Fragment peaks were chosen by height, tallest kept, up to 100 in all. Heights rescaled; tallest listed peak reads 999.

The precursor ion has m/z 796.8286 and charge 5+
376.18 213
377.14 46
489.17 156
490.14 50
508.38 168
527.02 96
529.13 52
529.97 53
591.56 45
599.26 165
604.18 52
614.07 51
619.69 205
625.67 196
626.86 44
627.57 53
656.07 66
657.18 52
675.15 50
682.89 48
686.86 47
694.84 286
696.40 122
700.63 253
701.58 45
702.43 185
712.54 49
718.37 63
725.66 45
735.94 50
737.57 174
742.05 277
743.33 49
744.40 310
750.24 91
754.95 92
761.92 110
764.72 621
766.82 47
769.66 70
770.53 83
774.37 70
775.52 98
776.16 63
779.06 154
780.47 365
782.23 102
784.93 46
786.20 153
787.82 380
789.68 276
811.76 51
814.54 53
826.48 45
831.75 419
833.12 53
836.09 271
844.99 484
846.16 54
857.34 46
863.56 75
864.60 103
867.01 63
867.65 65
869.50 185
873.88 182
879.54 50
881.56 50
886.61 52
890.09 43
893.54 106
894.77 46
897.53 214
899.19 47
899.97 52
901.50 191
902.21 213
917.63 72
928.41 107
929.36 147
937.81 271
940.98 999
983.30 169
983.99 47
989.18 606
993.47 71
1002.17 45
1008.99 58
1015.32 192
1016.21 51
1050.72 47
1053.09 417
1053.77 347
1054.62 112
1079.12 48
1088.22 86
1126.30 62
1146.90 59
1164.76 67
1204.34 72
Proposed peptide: (+229.16)-ELIAYSQYPRPADFPQWNSDK(+229.16)PSLNDIK(+229.16) (prob. 0.99)
Molecular formula: C174[13C]12H282N41[15N]3O52 | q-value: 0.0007 | Source protein: Iduronate 2-sulfatase (Ids, Q08890) | Residues: 461-488 | Measured neutral mass: 3979.107 Da | Order not shown by the fragments: E1-F14, P15-Q16, N18-S19, D20-K21, P22-L24
Ion assignments:
- y1, 376.18
- y1 13C, 377.14
- y2, 489.17
- y2 13C, 490.14
- y7^2, 508.38
- y3, 604.18
- y4, 718.37
- y9^2, 744.40
- y11^2, 844.99
- y6-NH3, 901.50
- b14^2, 940.98
- b21^3 or b15^2, 989.18
- b16^2, 1053.77

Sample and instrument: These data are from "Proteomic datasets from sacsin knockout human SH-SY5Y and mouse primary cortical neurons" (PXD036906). The biological material was derived from Mus musculus. The protease used was trypsin. MS/MS fragmentation: CID. Fragments were measured at unit resolution, so match them within 0.5 m/z.